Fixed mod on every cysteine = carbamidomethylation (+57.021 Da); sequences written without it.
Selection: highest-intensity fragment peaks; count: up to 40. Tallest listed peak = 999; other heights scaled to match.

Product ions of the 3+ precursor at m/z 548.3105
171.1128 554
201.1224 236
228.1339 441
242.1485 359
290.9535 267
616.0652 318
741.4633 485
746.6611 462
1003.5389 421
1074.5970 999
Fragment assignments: 741.4633 y6, 1003.5389 y8 +FD, 1074.5970 y9 +A, 171.1128 b2 +LG, 242.1485 b3 +A, 228.1339 GAV internal
Best candidate: LGAVVEAFDIRPEVK 90%
Modified residues: none
Chemical formula: C75H123N19O22
Theoretical neutral mass: 1641.9090 Da
Precursor mass error: +0.4 ppm
Explained intensity: 72%
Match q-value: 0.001

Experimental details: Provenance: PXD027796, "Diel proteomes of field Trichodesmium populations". Sample details: organism: Trichodesmium; material: colonies of mixed morphology; setting: open ocean surface, subtropical Atlantic; extract: SDS protein extract, tryptic digest. Proteins were digested with trypsin. Acquisition was done on Q Exactive HF.